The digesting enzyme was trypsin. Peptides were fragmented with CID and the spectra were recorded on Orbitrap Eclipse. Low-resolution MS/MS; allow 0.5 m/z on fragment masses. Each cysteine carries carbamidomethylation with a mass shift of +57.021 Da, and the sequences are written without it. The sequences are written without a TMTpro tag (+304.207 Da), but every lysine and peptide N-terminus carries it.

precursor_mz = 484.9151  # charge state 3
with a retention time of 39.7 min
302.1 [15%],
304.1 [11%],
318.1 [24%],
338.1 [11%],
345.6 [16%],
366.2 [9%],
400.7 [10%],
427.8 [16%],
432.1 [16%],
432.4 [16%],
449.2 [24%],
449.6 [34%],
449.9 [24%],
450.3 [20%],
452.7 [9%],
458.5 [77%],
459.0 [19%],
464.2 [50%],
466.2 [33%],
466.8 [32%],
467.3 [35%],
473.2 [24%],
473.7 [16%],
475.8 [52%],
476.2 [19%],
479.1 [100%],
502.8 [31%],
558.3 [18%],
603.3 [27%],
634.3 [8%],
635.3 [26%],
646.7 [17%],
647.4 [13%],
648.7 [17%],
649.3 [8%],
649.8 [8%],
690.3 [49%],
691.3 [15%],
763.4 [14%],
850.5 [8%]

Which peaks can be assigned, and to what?
302.1	y4 2+
338.1	y2
345.6	y5 2+
449.2	b2
466.2	y3
479.1	parent-H2O 3+
502.8	y7 2+
558.3	b7 2+
603.3	y4
635.3	b3
690.3	y5
691.3	y5 iso1
763.4	b4
850.5	b5

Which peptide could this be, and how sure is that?
GSWQSHQYR
Probability: 0.99